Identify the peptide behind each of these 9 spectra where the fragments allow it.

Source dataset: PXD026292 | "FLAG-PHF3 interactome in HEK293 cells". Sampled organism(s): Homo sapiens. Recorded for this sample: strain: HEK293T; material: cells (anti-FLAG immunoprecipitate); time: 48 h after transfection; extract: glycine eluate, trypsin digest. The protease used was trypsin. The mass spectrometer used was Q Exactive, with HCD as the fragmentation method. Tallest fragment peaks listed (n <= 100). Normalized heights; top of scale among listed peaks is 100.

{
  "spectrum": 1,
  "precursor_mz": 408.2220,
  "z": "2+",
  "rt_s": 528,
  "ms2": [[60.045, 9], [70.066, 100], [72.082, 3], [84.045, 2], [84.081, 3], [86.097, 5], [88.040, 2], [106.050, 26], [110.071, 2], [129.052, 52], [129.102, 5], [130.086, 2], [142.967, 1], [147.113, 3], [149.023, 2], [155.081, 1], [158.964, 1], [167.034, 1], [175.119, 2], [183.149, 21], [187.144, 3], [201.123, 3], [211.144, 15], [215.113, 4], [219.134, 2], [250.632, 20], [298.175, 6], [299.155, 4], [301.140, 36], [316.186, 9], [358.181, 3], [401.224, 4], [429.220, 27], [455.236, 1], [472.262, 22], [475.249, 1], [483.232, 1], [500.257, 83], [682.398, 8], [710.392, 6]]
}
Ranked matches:
* RSNAAPLS [very high, 98%]
Backbone bonds with an ion: 5 of 7; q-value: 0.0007; Observed mass: 814.429 Da; Order taken from the database: R1-N3
Peak labels: 106.050 -> y(1), 219.134 -> y(2), 316.186 -> y(3), 358.181 -> b(3), 429.220 -> b(4), 215.113 -> b(4)++, 500.257 -> b(5), 250.632 -> b(5)++, 299.155 -> b(6)++, 710.392 -> b(7), 88.040 -> y(1)-H2O, 201.123 -> y(2)-H2O, 298.175 -> y(3)-H2O, 483.232 -> b(5)-NH3, 401.224 -> a(4), 472.262 -> a(5), 682.398 -> a(7), 183.149 -> int. PL-CO, 211.144 -> int. PL, 60.045 -> immonium S, 70.066 -> immonium P, 86.097 -> immonium L/I

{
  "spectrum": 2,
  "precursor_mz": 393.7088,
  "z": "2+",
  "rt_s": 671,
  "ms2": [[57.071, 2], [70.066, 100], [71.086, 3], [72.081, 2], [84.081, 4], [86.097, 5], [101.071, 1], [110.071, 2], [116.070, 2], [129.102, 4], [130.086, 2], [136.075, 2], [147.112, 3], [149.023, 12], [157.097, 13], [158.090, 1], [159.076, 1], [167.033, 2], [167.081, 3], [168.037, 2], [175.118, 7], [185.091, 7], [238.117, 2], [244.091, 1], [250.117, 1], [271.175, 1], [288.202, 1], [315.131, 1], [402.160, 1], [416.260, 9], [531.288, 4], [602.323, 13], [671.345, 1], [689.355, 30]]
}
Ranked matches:
* PSADQIR [very high, 99%]
Backbone bonds with an ion: 6 of 6; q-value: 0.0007; Observed mass: 785.403 Da; Order taken from the database: none
Peak labels: 175.118 -> y(1), 288.202 -> y(2), 416.260 -> y(3), 531.288 -> y(4), 602.323 -> y(5), 689.355 -> y(6), 185.091 -> b(2), 158.090 -> y(1)-NH3, 271.175 -> y(2)-NH3, 671.345 -> y(6)-H2O, 167.081 -> b(2)-H2O, 238.117 -> b(3)-H2O, 157.097 -> a(2), 159.076 -> int. SA, 244.091 -> int. DQ, 315.131 -> int. ADQ, 402.160 -> int. SADQ, 70.066 -> immonium P, 86.097 -> immonium L/I, 101.071 -> immonium Q

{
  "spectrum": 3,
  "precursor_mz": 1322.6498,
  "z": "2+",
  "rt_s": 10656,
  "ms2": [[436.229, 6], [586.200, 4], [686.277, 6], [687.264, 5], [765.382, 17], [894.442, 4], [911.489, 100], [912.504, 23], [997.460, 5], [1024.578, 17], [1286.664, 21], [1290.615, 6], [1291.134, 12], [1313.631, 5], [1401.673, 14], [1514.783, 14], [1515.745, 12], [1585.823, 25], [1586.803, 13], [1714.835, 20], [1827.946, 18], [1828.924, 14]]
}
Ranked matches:
* DGNASGTTLLEALDC[Methylthio]ILPPTRPTDK [high, 90%]
Backbone bonds with an ion: 8 of 24; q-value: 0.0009; Observed mass: 2643.285 Da; Order taken from the database: D1-L9, C15-I16, P18-K25
Peak labels: 911.489 -> y(8), 1024.578 -> y(9), 1286.664 -> y(11), 1401.673 -> y(12), 1514.783 -> y(13), 1585.823 -> y(14), 1714.835 -> y(15), 1827.946 -> y(16), 586.200 -> b(7)-NH3, 686.277 -> b(8)-H2O, 687.264 -> b(8)-NH3, 1313.631 -> precursor-H2O++

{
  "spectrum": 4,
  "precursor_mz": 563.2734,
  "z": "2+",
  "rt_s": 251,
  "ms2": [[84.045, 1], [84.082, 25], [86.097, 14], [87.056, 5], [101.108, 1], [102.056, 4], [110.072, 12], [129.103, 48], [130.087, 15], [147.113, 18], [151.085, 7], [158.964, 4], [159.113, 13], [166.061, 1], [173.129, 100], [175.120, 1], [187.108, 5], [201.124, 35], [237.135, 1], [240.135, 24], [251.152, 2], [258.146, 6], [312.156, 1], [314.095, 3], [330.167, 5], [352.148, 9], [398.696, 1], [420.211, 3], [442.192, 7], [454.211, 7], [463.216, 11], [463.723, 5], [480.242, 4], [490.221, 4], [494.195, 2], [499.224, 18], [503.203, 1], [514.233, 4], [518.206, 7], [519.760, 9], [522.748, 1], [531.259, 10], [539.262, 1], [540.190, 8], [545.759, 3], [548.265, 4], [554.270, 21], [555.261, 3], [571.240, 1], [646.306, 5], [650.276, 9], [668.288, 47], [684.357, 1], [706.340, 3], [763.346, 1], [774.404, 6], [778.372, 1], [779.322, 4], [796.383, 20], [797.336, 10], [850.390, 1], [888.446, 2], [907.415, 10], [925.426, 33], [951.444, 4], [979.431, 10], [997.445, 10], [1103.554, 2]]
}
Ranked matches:
* SLEKPEGSEK with a sodium ion in place of a proton (+21.982 Da); the site is not settled [high, 90%]
Observed mass: 1124.532 Da
Peak labels: 147.113 -> y(1), 420.211 -> y(4), 571.240 -> y(5), 668.288 -> y(6), 796.383 -> y(7), 398.696 -> y(7)++, 925.426 -> y(8), 463.216 -> y(8)++, 519.760 -> y(9)++, 201.124 -> b(2), 330.167 -> b(3), 706.340 -> b(6), 850.390 -> b(8), 979.431 -> b(9), 490.221 -> b(9)++, 129.103 -> y(1)-H2O, 130.087 -> y(1)-NH3, 258.146 -> y(2)-H2O, 650.276 -> y(6)-H2O, 778.372 -> y(7)-H2O, 907.415 -> y(8)-H2O, 454.211 -> y(8)-H2O++, 312.156 -> b(3)-H2O, 173.129 -> a(2), 951.444 -> a(9), 554.270 -> precursor-H2O++, 84.045 -> immonium E-H2O, 84.082 -> immonium K-NH3, 86.097 -> immonium L/I, 101.108 -> immonium K, 102.056 -> immonium E

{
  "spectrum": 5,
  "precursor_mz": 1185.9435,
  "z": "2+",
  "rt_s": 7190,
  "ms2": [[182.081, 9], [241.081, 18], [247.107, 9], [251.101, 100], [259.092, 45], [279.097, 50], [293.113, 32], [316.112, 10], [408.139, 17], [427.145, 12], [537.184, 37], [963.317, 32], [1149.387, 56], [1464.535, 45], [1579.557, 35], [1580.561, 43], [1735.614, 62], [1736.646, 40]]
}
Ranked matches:
* DYEEVGVDSVEGEGEEEGEEY + a sodium ion in place of a proton (+21.982 Da) (site open) [low, 40%]
* other [low, 60%]
Observed mass: 2369.872 Da
Peak labels: 182.081 -> y(1), 963.317 -> y(8), 1149.387 -> y(10), 1464.535 -> y(13), 1579.557 -> y(14), 1735.614 -> y(16), 279.097 -> b(2), 408.139 -> b(3), 537.184 -> b(4), 293.113 -> y(2)-H2O, 251.101 -> a(2), 241.081 -> int. EE-H2O, 259.092 -> int. EE, 316.112 -> int. EGE, 1580.561 -> y(14) iso1

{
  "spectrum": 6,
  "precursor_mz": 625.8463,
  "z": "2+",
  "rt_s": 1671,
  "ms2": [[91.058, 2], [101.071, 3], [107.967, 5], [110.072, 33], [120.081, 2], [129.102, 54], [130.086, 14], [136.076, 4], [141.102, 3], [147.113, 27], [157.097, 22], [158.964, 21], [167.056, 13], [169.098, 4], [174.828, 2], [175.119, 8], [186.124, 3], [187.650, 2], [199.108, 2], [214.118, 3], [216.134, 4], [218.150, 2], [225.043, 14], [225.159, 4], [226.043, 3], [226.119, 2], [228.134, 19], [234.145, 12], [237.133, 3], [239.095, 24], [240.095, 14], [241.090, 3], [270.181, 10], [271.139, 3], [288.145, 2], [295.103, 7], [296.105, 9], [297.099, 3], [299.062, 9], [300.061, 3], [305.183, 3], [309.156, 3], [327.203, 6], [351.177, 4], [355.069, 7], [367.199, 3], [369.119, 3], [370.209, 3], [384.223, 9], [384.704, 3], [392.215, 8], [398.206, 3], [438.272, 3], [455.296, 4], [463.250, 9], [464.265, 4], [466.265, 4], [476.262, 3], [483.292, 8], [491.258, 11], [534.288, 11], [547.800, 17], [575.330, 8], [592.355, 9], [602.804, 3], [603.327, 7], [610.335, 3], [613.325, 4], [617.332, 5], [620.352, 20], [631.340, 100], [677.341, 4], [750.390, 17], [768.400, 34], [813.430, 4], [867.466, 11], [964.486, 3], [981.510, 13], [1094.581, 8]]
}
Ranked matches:
* GVLNVHPAASASK [very high, 99%]
Backbone bonds with an ion: 11 of 12; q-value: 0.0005; Observed mass: 1249.678 Da; Order taken from the database: G1-V2
Peak labels: 147.113 -> y(1), 234.145 -> y(2), 305.183 -> y(3), 392.215 -> y(4), 463.250 -> y(5), 534.288 -> y(6), 631.340 -> y(7), 768.400 -> y(8), 384.704 -> y(8)++, 867.466 -> y(9), 981.510 -> y(10), 491.258 -> y(10)++, 547.800 -> y(11)++, 157.097 -> b(2), 270.181 -> b(3), 384.223 -> b(4), 483.292 -> b(5), 620.352 -> b(6), 130.086 -> y(1)-NH3, 216.134 -> y(2)-H2O, 613.325 -> y(7)-H2O, 750.390 -> y(8)-H2O, 964.486 -> y(10)-NH3, 367.199 -> b(4)-NH3, 466.265 -> b(5)-NH3, 603.327 -> b(6)-NH3, 129.102 -> a(2), 455.296 -> a(5), 592.355 -> a(6), 617.332 -> precursor-NH3++, 141.102 -> int. PA-CO, 169.098 -> int. PA, 186.124 -> int. NV-CO, 214.118 -> int. NV, 228.134 -> int. LN, 237.133 -> int. VH, 327.203 -> int. VLN, 351.177 -> int. NVH, 398.206 -> int. PAASA, 464.265 -> int. LNVH, 110.072 -> immonium H

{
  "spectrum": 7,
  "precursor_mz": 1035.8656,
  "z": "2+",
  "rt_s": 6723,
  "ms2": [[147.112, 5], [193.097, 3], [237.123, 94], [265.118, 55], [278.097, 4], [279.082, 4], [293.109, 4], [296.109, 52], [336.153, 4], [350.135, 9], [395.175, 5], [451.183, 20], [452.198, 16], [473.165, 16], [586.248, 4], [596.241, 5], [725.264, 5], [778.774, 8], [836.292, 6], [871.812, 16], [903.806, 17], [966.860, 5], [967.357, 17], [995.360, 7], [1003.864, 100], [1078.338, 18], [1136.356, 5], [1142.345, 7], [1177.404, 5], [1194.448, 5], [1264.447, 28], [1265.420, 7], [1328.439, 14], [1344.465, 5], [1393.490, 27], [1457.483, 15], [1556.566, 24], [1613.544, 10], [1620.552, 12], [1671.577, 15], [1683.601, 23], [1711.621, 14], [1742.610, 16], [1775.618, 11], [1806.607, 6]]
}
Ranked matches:
* TYADYESVNEC[Methylthio]M[Oxidation]EGVC[Methylthio]K and a sodium ion in place of a proton (+21.982 Da), position not fixed by the fragments [high, 90%]
Observed mass: 2069.717 Da
Peak labels: 147.112 -> y(1), 296.109 -> y(2), 395.175 -> y(3), 452.198 -> y(4), 1142.345 -> y(9), 1328.439 -> y(11), 1457.483 -> y(12), 1620.552 -> y(13), 1806.607 -> y(15), 903.806 -> y(15)++, 265.118 -> b(2), 336.153 -> b(3), 451.183 -> b(4), 1194.448 -> b(10), 1775.618 -> b(15), 278.097 -> y(2)-H2O, 279.082 -> y(2)-NH3, 1078.338 -> y(9)-CH4SO, 1177.404 -> y(10)-CH4SO, 1264.447 -> y(11)-CH4SO, 1393.490 -> y(12)-CH4SO, 1671.577 -> y(14)-CH4SO, 1742.610 -> y(15)-CH4SO, 871.812 -> y(15)-CH4SO++, 1711.621 -> b(15)-CH4SO, 237.123 -> a(2), 1003.864 -> precursor-CH4SO++, 350.135 -> int. YAD

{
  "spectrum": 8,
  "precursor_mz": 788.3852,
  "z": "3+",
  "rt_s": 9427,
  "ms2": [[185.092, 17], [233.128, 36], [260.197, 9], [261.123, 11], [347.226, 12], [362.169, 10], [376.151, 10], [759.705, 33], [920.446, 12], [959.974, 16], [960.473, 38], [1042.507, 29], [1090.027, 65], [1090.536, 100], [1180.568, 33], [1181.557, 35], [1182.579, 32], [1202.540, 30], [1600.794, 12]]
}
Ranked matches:
* SPPYTAFLGNLPYDVTEESIK + a sodium ion in place of a proton (+21.982 Da) (site open) [low, 40%]
* other [low, 60%]
Observed mass: 2362.134 Da
Peak labels: 260.197 -> y(2), 347.226 -> y(3), 1202.540 -> y(10), 959.974 -> y(17)++, 1090.027 -> y(19)++, 185.092 -> b(2), 362.169 -> int. PYT, 1090.536 -> y(19)++ iso1

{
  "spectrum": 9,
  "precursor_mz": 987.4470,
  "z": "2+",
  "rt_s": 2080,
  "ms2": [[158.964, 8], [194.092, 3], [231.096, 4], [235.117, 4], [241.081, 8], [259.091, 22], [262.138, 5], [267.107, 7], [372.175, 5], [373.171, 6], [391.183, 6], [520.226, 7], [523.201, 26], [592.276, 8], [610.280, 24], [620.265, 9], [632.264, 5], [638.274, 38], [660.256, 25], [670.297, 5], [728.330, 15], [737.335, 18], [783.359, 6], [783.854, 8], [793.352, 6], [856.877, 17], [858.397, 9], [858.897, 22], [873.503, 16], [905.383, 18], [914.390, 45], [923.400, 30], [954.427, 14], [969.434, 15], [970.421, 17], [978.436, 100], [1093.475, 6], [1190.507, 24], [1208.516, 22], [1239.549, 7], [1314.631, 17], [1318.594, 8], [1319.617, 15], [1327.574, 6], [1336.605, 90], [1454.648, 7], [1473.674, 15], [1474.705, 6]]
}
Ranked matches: none found
Observed mass: 1972.879 Da